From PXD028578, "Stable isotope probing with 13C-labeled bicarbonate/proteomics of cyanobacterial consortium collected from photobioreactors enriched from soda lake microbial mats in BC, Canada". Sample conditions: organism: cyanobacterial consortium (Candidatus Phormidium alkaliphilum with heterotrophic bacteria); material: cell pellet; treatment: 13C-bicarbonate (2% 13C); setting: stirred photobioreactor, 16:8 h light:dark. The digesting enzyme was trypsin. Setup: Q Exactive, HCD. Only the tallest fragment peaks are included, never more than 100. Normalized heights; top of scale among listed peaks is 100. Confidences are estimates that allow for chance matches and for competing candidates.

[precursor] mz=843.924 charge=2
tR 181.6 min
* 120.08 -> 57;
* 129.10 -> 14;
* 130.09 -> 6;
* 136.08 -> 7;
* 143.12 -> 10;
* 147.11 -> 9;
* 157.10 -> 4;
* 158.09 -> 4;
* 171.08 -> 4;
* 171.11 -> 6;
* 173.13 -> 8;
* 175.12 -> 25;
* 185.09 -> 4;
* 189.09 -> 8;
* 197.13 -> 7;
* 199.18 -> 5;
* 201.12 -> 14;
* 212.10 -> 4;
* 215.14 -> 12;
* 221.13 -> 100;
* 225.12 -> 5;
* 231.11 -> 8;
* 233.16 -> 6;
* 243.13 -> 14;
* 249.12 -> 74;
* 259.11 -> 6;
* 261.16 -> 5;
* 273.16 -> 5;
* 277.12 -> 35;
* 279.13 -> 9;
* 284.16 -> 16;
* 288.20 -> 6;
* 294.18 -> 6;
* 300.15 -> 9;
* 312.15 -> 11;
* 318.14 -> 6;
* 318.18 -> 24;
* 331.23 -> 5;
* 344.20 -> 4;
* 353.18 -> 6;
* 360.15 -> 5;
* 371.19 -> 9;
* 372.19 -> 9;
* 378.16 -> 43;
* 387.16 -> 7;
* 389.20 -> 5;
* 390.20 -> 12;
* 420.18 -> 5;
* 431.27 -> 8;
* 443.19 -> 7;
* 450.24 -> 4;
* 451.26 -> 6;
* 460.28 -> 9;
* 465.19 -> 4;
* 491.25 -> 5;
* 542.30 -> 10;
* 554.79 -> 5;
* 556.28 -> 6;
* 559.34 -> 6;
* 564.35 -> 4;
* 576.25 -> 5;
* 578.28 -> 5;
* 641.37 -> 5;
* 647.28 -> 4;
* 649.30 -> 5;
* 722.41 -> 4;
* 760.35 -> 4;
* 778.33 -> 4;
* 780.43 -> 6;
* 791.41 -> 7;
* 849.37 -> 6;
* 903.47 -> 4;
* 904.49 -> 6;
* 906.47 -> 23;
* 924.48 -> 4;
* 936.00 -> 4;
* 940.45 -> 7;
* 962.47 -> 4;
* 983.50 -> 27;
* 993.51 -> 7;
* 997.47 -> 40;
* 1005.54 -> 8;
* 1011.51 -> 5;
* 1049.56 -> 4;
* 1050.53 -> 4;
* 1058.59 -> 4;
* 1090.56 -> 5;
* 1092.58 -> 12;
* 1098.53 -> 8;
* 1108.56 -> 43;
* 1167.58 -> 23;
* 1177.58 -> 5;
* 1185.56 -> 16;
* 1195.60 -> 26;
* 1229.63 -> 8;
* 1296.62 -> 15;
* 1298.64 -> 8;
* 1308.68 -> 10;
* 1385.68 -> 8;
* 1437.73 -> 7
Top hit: unassigned